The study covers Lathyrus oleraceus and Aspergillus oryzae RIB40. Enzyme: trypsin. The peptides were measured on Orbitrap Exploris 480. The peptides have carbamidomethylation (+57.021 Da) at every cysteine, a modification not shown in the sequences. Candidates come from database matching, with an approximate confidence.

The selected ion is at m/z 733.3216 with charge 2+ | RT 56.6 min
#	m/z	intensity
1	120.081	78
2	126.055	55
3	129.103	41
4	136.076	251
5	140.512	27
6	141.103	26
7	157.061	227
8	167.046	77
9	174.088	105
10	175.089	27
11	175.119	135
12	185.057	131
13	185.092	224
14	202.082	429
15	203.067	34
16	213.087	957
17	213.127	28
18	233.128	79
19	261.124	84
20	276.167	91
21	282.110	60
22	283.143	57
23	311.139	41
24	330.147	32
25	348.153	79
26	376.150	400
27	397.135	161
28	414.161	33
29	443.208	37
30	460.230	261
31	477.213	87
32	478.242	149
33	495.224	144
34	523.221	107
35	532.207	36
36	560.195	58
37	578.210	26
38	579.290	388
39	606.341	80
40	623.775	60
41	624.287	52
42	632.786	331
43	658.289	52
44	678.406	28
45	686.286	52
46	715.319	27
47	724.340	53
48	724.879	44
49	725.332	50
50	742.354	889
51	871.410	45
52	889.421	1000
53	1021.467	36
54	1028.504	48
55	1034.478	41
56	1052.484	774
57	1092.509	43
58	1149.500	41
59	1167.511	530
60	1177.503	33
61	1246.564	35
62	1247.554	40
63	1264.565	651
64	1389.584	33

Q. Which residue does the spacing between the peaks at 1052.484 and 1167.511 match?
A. The match is aspartate (D): gap 115.027, residue mass 115.027.

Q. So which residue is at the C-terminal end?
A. R, that is, arginine.

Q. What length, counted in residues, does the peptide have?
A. Its length is 11 residues.

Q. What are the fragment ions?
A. 175.12 is y1 +R, 276.17 is y2 +T, 478.24 is y3 +W(ox), 579.29 is y4 +T, 742.35 is y5 +Y, 889.42 is y6 +F, 1052.48 is y7 +Y, 1167.51 is y8 +D, 1264.57 is y9 +P, 632.79 is y9++, 202.08 is b2 +SN, 414.16 is b4 +PD, 460.23 is y3-H2O, 724.34 is y5-H2O, 725.33 is y5-NH3, 871.41 is y6-H2O, 1034.48 is y7-H2O, 1149.50 is y8-H2O, 1246.56 is y9-H2O, 623.78 is y9-H2O++, 185.06 is b2-NH3, 282.11 is b3-NH3, 397.14 is b4-NH3, 560.20 is b5-NH3, 174.09 is a2, 185.09 is internal PD-CO, 213.09 is internal PD, 283.14 is internal YF-CO, 311.14 is internal YF, 376.15 is internal PDY, 523.22 is internal PDYF, 686.29 is internal PDYFY, 120.08 is F immonium, 136.08 is Y immonium, 175.09 is a2 M+1

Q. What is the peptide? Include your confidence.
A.
  SNPDYFYTW(ox)TR [90%]

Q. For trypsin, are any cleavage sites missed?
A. Zero.